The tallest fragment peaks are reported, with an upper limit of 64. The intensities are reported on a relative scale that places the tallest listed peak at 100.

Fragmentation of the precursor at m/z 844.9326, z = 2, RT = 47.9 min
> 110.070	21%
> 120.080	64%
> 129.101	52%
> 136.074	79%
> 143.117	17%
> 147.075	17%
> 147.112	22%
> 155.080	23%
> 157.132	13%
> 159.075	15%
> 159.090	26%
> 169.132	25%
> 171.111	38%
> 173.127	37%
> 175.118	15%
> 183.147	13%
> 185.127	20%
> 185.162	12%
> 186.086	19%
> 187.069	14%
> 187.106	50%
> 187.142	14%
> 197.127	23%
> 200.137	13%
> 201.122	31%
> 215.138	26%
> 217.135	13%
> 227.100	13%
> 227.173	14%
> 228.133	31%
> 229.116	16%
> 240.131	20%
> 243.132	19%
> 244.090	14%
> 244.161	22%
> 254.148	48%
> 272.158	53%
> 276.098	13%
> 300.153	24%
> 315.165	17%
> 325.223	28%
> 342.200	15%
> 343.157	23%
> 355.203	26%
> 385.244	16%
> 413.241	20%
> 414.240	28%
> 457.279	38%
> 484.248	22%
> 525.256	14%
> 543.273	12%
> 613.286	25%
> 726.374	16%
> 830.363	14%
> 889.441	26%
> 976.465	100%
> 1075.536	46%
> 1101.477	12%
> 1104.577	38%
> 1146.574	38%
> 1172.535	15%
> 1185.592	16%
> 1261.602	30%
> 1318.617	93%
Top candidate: IGTVGDAVSYIEEHAK (near certain)
Precursor error: +5.3 ppm
Matched intensity: 59%
Backbone bonds with an ion: 13 of 15
Measured neutral mass: 1687.851 Da
Peaks accounted for: 147.112 is y1 +K | 355.203 is y3 +HA | 484.248 is y4 +E | 613.286 is y5 +E | 726.374 is y6 +I | 889.441 is y7 +Y | 976.465 is y8 +S | 1075.536 is y9 +V | 1146.574 is y10 +A | 1261.602 is y11 +D | 1318.617 is y12 +G | 171.111 is b2 +IG | 272.158 is b3 +T | 543.273 is b6 +VGD | 129.101 is y1-H2O | 200.137 is y2-H2O | 201.122 is y2-NH3 | 254.148 is b3-H2O | 525.256 is b6-H2O | 143.117 is a2 | 244.161 is a3 | 159.075 is int. GT | 187.069 is int. DA | 187.106 is int. VS | 215.138 is int. IE-CO | 243.132 is int. IE | 244.090 is int. GDA | 315.165 is int. GTVG | 343.157 is int. VGDA | 110.070 is imm H | 136.074 is imm Y

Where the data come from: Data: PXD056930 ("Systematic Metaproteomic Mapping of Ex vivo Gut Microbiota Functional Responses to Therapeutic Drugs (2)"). Recorded for this sample: organism: human gut metagenome; material: feces (ex vivo cultured gut microbiota). The enzyme used for digestion was trypsin. Instrument: Orbitrap Exploris 480 (fragmentation by HCD).